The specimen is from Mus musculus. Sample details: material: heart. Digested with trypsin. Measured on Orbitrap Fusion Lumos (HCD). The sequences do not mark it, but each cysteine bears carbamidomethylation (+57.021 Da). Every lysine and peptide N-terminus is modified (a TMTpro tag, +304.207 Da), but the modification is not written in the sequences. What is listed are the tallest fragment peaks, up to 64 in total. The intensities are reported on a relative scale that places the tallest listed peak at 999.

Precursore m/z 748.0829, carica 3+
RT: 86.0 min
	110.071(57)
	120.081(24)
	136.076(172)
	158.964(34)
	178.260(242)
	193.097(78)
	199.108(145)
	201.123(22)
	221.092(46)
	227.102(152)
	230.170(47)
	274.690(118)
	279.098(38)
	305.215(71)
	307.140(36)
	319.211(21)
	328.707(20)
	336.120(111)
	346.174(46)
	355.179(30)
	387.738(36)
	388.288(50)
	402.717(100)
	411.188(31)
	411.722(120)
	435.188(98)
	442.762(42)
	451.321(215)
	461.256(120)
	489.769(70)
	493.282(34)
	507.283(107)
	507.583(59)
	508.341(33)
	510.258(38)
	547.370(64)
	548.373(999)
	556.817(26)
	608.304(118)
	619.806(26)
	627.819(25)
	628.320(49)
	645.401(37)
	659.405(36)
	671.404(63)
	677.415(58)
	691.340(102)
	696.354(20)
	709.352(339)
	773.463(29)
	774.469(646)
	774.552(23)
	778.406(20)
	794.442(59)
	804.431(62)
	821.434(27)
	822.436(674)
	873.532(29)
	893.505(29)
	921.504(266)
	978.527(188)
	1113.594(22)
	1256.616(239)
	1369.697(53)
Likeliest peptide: GMN[Deamidated]TLVGYDLVPEPK
Estimated confidence: 0.98
Chemical formula: C89[13C]14H166N18[15N]4O30S; Mass error: +2.5 ppm; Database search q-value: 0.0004; Species: Mus musculus; Measured neutral mass: 2241.227 Da; Order not fixed by the main ion series: G1-M2, Y8-D9
Interpreted peaks: 451.321 is y1, 548.373 is y2, 274.690 is y2^2, 677.415 is y3, 774.469 is y4, 387.738 is y4^2, 873.532 is y5, 493.282 is b2, 608.304 is b3, 709.352 is b4, 822.436 is b5, 921.504 is b6, 978.527 is b7, 1256.616 is b9, 1369.697 is b10, 659.405 is y3-H2O, 691.340 is b4-H2O, 804.431 is b5-H2O, 794.442 is a5, 893.505 is a6, 193.097 is int GY-CO, 199.108 is int PE-CO, 221.092 is int GY, 227.102 is int PE, 279.098 is int YD, 336.120 is int GYD, 435.188 is int VGYD, 136.076 is Imm-Y, 305.215 is intact tag